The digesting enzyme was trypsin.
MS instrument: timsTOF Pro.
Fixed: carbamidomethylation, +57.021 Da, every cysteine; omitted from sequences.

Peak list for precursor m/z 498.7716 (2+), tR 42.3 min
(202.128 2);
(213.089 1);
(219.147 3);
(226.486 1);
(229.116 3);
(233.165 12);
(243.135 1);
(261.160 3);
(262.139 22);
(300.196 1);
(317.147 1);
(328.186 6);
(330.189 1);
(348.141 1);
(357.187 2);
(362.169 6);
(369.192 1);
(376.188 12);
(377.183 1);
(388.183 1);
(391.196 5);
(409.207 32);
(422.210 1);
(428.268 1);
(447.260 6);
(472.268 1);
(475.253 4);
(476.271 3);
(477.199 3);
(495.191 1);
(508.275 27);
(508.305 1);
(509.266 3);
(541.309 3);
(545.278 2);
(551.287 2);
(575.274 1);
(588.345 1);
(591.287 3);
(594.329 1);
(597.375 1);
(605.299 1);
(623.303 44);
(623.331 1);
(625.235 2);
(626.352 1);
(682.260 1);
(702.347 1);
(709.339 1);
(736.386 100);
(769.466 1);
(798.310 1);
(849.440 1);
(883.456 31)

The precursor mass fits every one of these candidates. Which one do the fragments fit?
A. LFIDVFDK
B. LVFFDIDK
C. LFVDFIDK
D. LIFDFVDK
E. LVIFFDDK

LFIDVFDK, option A. b and y ions that find a matching peak: 7 for A, 2 for B, 5 for C, 4 for D and 2 for E.

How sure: confident
Fragment assignments: 262.139 (y2) | 409.207 (y3) | 508.275 (y4) | 623.303 (y5) | 736.386 (y6) | 883.456 (y7) | 261.160 (b2) | 391.196 (y3-H2O) | 233.165 (a2) | 229.116 (internal ID) | 328.186 (internal IDV) | 362.169 (internal DVF) | 376.188 (internal FID) | 475.253 (internal FIDV) | 477.199 (internal DVFD)